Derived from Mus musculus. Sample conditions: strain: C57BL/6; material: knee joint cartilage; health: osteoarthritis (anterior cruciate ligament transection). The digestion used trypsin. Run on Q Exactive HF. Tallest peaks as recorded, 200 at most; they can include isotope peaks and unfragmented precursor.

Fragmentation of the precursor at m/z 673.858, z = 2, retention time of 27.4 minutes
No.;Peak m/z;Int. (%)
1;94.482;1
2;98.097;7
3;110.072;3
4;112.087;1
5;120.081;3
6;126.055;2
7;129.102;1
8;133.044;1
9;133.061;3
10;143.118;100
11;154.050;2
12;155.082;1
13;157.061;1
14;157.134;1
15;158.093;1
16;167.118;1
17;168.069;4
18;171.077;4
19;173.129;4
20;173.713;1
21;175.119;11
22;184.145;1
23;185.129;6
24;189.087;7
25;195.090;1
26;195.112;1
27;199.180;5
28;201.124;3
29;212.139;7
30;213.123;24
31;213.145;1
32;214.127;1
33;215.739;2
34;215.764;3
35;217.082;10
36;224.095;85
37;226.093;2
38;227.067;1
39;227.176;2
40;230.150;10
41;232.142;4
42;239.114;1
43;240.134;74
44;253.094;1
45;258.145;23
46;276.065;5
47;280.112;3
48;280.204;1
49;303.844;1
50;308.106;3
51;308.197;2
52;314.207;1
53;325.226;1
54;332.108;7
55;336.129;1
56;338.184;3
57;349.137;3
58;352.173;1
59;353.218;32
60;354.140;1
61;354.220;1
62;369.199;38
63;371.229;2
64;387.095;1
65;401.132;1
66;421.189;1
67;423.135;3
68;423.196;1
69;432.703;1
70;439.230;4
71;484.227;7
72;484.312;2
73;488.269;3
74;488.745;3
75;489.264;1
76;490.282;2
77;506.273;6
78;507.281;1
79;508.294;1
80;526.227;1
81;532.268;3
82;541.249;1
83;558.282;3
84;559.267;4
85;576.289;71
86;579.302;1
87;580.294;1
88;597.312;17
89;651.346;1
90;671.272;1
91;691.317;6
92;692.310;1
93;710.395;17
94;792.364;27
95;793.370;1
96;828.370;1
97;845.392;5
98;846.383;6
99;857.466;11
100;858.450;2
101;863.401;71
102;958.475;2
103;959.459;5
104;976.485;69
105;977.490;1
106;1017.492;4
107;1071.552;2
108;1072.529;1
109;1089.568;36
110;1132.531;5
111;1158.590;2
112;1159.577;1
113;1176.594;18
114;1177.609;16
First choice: (+57.02)-LSIIATDHTYR 80% / another sequence or form 20%
What each peak is: immonium H 110.072, immonium R-17 112.087, a1 143.118, int. IA-28 157.134, y1-17 158.093, int. SI-28 173.129, y1 175.119, int. IA 185.129, int. TD-28 189.087, int. II-28 199.180, int. SI 201.124, int. TD 217.082, int. II 227.176, a2 230.150, int. HT 239.114, b2-18 240.134, int. DH 253.094, b2 258.145, int. SII 314.207, int. TDH-18 336.129, y2 338.184, b3-18 353.218, int. TDH 354.140, b3-18 13C 354.220, b3 371.229, y7-18^2+ 423.196, y3 439.230, b4 484.312, y8^2+ 488.745, y4-18 558.282, y4-17 559.267, y4 576.289, y10-17^2+ 580.294, y5 691.317, y6 792.364, y6 13C 793.370, y7-18 845.392, y7 863.401, y8-18 958.475, y8-17 959.459, y8 976.485, y8 13C 977.490, y9-18 1071.552, y9 1089.568, y10-18 1158.590, y10-17 1159.577, y10 1176.594